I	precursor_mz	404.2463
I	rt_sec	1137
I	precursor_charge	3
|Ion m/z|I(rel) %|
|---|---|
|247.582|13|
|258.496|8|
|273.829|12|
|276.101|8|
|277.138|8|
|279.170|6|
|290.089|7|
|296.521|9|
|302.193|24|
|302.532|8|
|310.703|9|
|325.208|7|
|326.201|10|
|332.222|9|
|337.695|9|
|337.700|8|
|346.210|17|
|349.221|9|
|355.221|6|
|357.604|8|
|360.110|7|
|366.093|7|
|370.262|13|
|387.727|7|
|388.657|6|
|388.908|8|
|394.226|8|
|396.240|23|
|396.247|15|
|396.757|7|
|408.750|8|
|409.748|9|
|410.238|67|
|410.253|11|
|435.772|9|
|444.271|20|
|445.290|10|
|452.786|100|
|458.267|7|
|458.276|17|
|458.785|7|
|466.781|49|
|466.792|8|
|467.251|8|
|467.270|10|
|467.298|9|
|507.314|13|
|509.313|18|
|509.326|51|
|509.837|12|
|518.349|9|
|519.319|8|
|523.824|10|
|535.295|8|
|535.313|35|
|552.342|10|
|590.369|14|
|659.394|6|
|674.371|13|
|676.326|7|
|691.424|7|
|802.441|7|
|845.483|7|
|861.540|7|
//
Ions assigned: 279.170: y(2) | 337.695: b(6)-NH3++ | 346.210: b(6)++ | 410.238: b(7)++ | 458.267: b(8)-NH3++ | 466.781: b(8)++ | 507.314: a(5) | 535.313: b(5) | 659.394: y(5)-NH3 | 691.424: b(6) | 802.441: b(7)-NH3
First choice: RAGLHRQLLF (90%)
Mods: none
Elemental formula: C55H91N19O12
Monoisotopic mass: 1209.7095 Da
Mass error: +6.3 ppm
Matched intensity: 25%
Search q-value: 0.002
Protein: NADH dehydrogenase [ubiquinone] 1 subunit C2 (Ndufc2, Q9CQ54)
Position in protein: 55-64
Order not shown by the fragments: R1-H5, L9-F10

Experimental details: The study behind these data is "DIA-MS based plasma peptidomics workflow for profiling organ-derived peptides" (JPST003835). Origin (species): Mus musculus. Experimental condition: material: liver; extract: endogenous peptide extract. Note that the peptides were measured with no protease digestion. The instrument used was timsTOF HT.